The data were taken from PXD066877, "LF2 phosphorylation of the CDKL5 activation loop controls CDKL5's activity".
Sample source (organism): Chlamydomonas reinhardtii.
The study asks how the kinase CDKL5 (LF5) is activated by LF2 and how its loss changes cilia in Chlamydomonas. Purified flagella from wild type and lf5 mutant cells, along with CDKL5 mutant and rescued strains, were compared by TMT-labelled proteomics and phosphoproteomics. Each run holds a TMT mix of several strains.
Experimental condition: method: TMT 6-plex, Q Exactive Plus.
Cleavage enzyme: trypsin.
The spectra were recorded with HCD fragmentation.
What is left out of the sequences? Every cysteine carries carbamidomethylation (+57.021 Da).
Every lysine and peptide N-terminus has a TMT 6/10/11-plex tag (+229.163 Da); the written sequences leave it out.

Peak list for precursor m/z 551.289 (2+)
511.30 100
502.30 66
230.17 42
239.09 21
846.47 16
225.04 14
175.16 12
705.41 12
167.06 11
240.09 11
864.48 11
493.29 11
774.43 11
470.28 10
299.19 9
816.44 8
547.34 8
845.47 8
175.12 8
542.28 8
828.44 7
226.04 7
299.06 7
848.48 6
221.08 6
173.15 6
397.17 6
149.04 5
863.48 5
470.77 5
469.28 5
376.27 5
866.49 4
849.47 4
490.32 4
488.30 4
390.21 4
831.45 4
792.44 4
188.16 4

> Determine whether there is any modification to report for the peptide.
Yes. Present: phosphorylation on S1.

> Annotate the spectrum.
376.27 y1 | 490.32 y3 | 547.34 y4 | 705.41 y6 | 397.17 b1 | 502.30 p-H3PO4^2 | 542.28 p-H2O^2 | 230.17 whole tag

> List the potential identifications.
S[+79.9663]GTGGGK
ID confidence: fairly high, 95%

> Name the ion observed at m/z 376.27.
The ion y1 gives the peak at m/z 376.27; it corresponds to the last residue (K), charge 1+.